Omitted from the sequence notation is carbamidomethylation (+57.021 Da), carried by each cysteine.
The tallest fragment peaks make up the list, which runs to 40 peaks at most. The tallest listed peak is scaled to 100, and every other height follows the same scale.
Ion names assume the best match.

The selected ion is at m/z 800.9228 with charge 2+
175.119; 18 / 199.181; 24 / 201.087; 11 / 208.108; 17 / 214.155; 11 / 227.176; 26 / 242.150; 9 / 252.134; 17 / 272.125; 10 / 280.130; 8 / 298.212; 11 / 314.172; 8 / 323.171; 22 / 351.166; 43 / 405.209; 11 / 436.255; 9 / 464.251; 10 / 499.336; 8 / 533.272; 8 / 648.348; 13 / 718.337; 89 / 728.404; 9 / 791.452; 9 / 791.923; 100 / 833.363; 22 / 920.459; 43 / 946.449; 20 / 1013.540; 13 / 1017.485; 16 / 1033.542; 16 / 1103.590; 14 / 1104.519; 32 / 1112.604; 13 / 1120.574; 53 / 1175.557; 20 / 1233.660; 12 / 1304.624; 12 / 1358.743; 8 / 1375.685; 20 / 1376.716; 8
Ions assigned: y1 +R at 175.119, y6 at 648.348, y9 +GTN at 920.459, y10 +I at 1033.542, y11 +S at 1120.574, y12 +I at 1233.660, b2-H2O at 208.108, b3-NH3 at 280.130, b4-NH3 at 351.166, b5-NH3 at 464.251, parent-H2O^2+ at 791.923
Best candidate: QPAAISIGTNPTFAGR, 0.90
Chemical formula: C70H113N21O22 | Monoisotopic mass: 1599.8369 Da | Precursor mass error: -3.7 ppm | Bond coverage: 6 of 15 | Protein's organism: Frankia alni | Neutral mass: 1599.831 Da | Order not fixed by the main ion series: Q1-A4, G8-N10, P11-G15
Another precursor seems to contribute: LLAEASALDPTDTER/2 at m/z 801.40, with b2 at 227.176, b3 at 298.212, y3 at 405.209, y6 at 718.337, y7 at 833.363, y8 at 946.449, y9 at 1017.485, y10 at 1104.519, y11 at 1175.557

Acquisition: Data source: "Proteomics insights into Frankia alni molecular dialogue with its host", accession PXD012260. The sample was prepared from Frankia alni ACN14a. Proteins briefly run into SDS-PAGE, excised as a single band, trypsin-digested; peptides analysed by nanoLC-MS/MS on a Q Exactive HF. Sample conditions: strain: ACN14a. Digestion protease: trypsin.